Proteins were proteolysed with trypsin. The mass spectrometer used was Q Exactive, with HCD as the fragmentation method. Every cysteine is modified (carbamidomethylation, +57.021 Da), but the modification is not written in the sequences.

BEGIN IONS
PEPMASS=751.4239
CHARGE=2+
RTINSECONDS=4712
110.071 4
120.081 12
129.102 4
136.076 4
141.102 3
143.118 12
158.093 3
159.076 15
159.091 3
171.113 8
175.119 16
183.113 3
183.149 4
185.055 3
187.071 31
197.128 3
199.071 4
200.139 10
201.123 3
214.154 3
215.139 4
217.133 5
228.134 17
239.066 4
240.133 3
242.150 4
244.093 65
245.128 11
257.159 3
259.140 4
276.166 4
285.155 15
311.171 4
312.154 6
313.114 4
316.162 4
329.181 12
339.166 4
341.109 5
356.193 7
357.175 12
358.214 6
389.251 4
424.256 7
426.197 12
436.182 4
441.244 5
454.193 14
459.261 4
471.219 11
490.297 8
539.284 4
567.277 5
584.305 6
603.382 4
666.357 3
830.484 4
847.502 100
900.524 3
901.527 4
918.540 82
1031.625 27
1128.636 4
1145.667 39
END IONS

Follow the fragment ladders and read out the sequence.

The neutral mass of the precursor (m/z 751.4239, 2+) is 1500.833 Da.

y ladder, starting at 19.018 for water plus a proton, read from the C-terminus:
y1 175.119: +156.101 = R
y2 276.166: +101.047 = T
y3 389.251: +113.085 = L/I
y4 490.297: +101.046 = T
y5 603.382: +113.085 = L/I
y7 847.502: +244.120 = a gap, perhaps F + P, or L/I + M
y8 918.540: +71.038 = A
y9 1031.625: +113.085 = L/I
y10 1145.667: +114.042 = N
Last y ion to whole peptide (MH+): 356.17 = residues left unassigned

From a start of one proton (1.007), the b ions read from the N-terminal end:
b ion 187.071: +186.064 = a gap, perhaps W, or A + D, or E + G
b ion 244.093: +57.022 = G
b ion 357.175: +113.082 = L/I
b ion 471.219: +114.044 = N
b ion 584.305: +113.086 = L/I

These steps get as far as <gap 186.064>GLNLA<gap 244.120>LTLTR, leaving the gaps open. Read L as L or I.

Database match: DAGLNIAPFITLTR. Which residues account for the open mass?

Gap 186.064 -> DA (186.064)
Gap 244.120 -> PF (244.121)
Its calculated mass is 1500.830 Da, and the precursor gives 1500.833.

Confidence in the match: 0.99
Assigned peaks:
* 175.119 = y1 +R
* 276.166 = y2 +T
* 389.251 = y3 +L
* 490.297 = y4 +T
* 603.382 = y5 +I
* 847.502 = y7 +PF
* 424.256 = y7++
* 918.540 = y8 +A
* 1031.625 = y9 +I
* 1145.667 = y10 +N
* 187.071 = b2 +DA
* 244.093 = b3 +G
* 357.175 = b4 +L
* 471.219 = b5 +N
* 584.305 = b6 +I
* 158.093 = y1-NH3
* 259.140 = y2-NH3
* 830.484 = y7-NH3
* 900.524 = y8-H2O
* 1128.636 = y10-NH3
* 339.166 = b4-H2O
* 454.193 = b5-NH3
* 567.277 = b6-NH3
* 159.076 = a2
* 329.181 = a4
* 143.118 = int. GL-CO
* 171.113 = int. GL
* 197.128 = int. IT-H2O
* 200.139 = int. LN-CO
* 215.139 = int. IT
* 217.133 = int. PF-CO
* 228.134 = int. LN
* 242.150 = int. AGL
* 245.128 = int. PF
* 285.155 = int. GLN
* 356.193 = int. AGLN
* 358.214 = int. PFI
* 459.261 = int. PFIT
* 120.081 = imm(F)